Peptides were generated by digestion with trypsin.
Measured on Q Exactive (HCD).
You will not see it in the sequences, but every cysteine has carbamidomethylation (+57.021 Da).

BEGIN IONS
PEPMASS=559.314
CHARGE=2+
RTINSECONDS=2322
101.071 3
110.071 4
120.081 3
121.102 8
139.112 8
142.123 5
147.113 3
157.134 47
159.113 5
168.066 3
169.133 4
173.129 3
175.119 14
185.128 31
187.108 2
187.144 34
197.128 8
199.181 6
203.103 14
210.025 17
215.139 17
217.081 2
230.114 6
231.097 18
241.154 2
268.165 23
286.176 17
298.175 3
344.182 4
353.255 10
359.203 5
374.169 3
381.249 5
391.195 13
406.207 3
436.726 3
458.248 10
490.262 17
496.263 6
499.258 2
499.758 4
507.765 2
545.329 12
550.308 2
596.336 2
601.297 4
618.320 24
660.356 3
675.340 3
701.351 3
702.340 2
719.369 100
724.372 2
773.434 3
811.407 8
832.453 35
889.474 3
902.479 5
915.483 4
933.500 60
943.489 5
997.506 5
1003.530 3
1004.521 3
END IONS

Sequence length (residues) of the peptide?
It has 10 residues.

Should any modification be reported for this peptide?
None to report.

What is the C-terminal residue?
R = arginine.

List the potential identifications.
ALTITQVSER, very strong

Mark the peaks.
101.071: immonium Q
157.134: a2
159.113: internal VS-CO
175.119: y1
185.128: b2
187.108: internal VS
187.144: internal LT-CO
197.128: internal LT-H2O
215.139: internal LT
217.081: internal SE
230.114: internal TQ
268.165: b3-H2O
286.176: b3
374.169: y3-NH3
381.249: b4-H2O
391.195: y3
458.248: y8-H2O++
490.262: y4
550.308: precursor-H2O++
601.297: y5-NH3
618.320: y5
702.340: y6-NH3
719.369: y6
832.453: y7
915.483: y8-H2O
933.500: y8

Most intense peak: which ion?
m/z 719.369: y6, the last 6 residues (TQVSER), charge 1+.

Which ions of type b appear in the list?
b2 and b3.

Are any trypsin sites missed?
None were missed.